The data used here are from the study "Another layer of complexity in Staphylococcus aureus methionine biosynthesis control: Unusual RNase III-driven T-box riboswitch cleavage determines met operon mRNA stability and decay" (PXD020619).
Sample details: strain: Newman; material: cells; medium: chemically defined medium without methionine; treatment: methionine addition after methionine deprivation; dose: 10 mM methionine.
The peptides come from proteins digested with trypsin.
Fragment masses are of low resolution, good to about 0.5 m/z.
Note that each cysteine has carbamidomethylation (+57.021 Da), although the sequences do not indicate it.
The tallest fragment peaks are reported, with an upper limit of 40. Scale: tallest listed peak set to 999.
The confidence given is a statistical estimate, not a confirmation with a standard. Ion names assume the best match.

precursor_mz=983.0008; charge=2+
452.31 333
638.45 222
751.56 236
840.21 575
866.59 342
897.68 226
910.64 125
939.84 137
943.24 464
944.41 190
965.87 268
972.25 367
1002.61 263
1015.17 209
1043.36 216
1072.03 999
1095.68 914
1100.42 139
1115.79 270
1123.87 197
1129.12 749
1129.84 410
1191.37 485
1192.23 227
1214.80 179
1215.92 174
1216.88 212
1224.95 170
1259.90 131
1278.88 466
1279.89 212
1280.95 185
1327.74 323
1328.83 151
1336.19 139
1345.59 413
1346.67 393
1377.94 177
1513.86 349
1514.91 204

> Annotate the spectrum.
452.31: y4, 638.45: y5, 751.56: y6, 840.21: y14(2+), 866.59: y7, 897.68: y15(2+), 1002.61: y8, 1115.79: y9, 1278.88: y10, 1279.89: y10+i, 1327.74: b12, 1328.83: b12+i, 1377.94: y11, 1513.86: b13, 1514.91: b13+i

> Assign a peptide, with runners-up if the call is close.
GNDGEDVYLK[Label:13C(6)15N(2)]DIWPSIK[Label:13C(6)15N(2)] (very high)